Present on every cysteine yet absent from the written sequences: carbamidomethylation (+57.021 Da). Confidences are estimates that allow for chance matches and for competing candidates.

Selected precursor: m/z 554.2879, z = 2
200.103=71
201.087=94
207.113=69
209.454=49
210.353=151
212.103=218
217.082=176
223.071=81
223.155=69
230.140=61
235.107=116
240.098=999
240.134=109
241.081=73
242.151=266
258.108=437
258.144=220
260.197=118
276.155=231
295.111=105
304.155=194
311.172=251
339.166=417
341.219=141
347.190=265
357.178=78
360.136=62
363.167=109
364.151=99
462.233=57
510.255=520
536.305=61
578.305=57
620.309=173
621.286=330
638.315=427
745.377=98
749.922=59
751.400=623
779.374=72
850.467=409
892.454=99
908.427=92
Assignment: EQVIQYAEK, probability 0.99
Calculated mass: 1106.5608 Da
Mass error: +0.4 ppm
Bonds covered: 6 of 8
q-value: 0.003
Order taken from the database: E1-Q2, E8-K9
Fragment ions:
| m/z | ion |
|---|---|
| 276.155 | y2 |
| 347.190 | y3 |
| 510.255 | y4 |
| 638.315 | y5 |
| 751.400 | y6 |
| 850.467 | y7 |
| 258.108 | b2 |
| 357.178 | b3 |
| 258.144 | y2-H2O |
| 620.309 | y5-H2O |
| 621.286 | y5-NH3 |
| 240.098 | b2-H2O |
| 241.081 | b2-NH3 |
| 339.166 | b3-H2O |
| 201.087 | AE internal |
| 207.113 | YA-CO internal |
| 235.107 | YA internal |
| 242.151 | IQ internal |
| 341.219 | QVI internal |
| 363.167 | QYA internal |
| 364.151 | YAE internal |

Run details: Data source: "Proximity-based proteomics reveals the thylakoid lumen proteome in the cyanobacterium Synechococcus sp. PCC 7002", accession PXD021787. The study's record names Synechococcus sp. and Picosynechococcus sp. PCC 7002. Sample conditions: strain: PCC 7002; material: cells; medium: A+ medium, 37 °C, continuous light; treatment: biotin-phenol 2.5 mM 30 min then H2O2 10 mM 1 min (APEX2 labelling); extract: streptavidin enrichment of biotinylated proteins, on-bead trypsin digest. Protease used: trypsin. Spectra were acquired on Q Exactive HF-X. Fragment peaks have been charge-reduced to 1+ wherever their charge could be determined.